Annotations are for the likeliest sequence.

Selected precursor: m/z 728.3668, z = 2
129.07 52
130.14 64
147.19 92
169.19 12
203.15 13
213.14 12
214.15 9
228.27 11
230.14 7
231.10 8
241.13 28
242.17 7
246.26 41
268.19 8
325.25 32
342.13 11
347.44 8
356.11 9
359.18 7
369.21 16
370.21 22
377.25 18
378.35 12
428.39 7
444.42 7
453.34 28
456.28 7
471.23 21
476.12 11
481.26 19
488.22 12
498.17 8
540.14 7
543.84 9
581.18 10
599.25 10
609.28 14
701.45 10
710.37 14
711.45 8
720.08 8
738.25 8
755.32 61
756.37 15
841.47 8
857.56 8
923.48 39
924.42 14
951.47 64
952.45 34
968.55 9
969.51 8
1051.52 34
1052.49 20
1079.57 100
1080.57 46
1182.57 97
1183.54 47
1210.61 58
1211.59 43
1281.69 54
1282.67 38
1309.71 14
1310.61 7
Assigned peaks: 129.07 (y1-H2O+) | 130.14 (y1-NH3+) | 147.19 (y1+) | 213.14 (a2+) | 228.27 (y2-H2O+) | 241.13 (b2+) | 246.26 (y2+) | 342.13 (a3+) | 359.18 (y3-H2O+) | 370.21 (b3+) | 377.25 (y3+) | 453.34 (b4-H2O+) | 471.23 (b4+) | 488.22 (y4-NH3+) | 543.84 (y9++) | 581.18 (b5-H2O+) | 599.25 (b5+) | 701.45 (y6+) | 738.25 (b6-NH3+) | 755.32 (b6+) | 756.37 (b6+ 13C) | 857.56 (y7+) | 951.47 (b8+) | 952.45 (b8+ 13C) | 968.55 (y8-NH3+) | 1079.57 (b9+) | 1080.57 (b9+ 13C) | 1210.61 (b10+) | 1211.59 (b10+ 13C) | 1309.71 (b11+) | 1310.61 (b11+ 13C)
Proposed peptides:
1. [Ammonia-loss]-QEETQRPVQMVK [99%]
Elemental formula: C61H102N18O21S | Monoisotopic mass: 1454.7188 Da | Matched intensity: 60% | Bonds covered: 9 of 11 | Species: Mus musculus

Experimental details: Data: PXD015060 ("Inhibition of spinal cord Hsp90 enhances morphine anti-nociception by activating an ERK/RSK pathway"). Organism: Mus musculus. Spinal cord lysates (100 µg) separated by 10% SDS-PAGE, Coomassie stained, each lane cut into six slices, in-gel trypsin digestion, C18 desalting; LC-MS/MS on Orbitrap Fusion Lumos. Sample conditions: material: spinal cord lysate; extract: SDS-PAGE gel slice, in-gel trypsin digest. MS/MS acquired on Orbitrap Fusion Lumos. Expect fragment mass errors of up to 0.5 m/z.